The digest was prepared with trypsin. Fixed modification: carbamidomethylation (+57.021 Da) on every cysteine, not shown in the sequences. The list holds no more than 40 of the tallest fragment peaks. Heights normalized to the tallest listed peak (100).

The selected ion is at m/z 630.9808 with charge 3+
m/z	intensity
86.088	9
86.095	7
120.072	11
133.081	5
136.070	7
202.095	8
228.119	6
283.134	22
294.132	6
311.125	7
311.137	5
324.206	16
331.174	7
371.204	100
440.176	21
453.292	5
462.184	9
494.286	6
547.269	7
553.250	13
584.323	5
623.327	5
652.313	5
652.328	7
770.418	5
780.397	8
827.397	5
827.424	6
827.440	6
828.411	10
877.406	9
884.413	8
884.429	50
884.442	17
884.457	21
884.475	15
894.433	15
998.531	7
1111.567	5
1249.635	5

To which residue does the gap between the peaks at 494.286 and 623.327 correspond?
That is a gap of 129.041, so it matches glutamate (E) (residue mass 129.043).

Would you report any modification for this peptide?
None.

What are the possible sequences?
1. YFELVQNLGGFEALYK (prob. 99%)

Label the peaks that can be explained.
494.286: y4+, 623.327: y5+, 770.418: y6+, 827.424: y7+, 884.457: y8+, 1111.567: y10+, 311.137: b2+, 440.176: b3+, 652.328: b5+, 780.397: b6+, 894.433: b7+, 877.406: b7-NH3+, 86.095: immonium L/I